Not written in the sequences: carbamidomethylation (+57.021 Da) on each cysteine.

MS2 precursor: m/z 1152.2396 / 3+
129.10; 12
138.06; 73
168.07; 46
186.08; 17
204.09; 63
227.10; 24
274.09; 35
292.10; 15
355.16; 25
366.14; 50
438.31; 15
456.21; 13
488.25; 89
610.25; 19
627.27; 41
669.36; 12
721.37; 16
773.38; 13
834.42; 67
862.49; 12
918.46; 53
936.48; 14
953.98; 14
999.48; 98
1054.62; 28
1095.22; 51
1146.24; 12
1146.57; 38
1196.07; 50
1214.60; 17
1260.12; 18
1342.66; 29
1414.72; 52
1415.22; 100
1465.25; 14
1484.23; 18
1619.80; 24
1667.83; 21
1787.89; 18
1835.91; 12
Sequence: GNPEQTPVLKPEEEAPAPEVGASKPEGIDSRPE [fairly confident]
Mods: none
Mass error: +2.0 ppm
Cleavages seen: 14 of 32
Protein match: Vitronectin (VTN, P04004)
Protein positions: 108-140
Neutral mass: 3453.697 Da
Residues the ladder does not order: G1-N2, P3-Q5, P7-L9, P11-E14, P16-A17, P18-E19, G21-A22, S23-K24, P25-E26, G27-D29, S30-E33
Peak assignments:
m/z 227.10: y2-H2O
m/z 355.16: internal PEQ
m/z 438.31: internal PVLK
m/z 456.21: internal PEQT
m/z 488.25: y4
m/z 610.25: b6-NH3
m/z 627.27: b6
m/z 721.37: y14++
m/z 773.38: y7
m/z 834.42: y16++
m/z 918.46: y18++
m/z 936.48: b9
m/z 953.98: y19++
m/z 999.48: y9
m/z 1095.22: y31+++
m/z 1146.24: prec-H2O+++
m/z 1146.57: prec-NH3+++
m/z 1196.07: y23++
m/z 1214.60: y11
m/z 1260.12: y24++
m/z 1342.66: y13
m/z 1414.72: y27++
m/z 1415.22: y27++ M+1
m/z 1465.25: y28++
m/z 1484.23: b29++
m/z 1619.80: b15
m/z 1667.83: y16
m/z 1787.89: b17
m/z 1835.91: y18

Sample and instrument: Biological source: Homo sapiens. The sample: material: blood plasma. The technique used to fragment the peptides was HCD.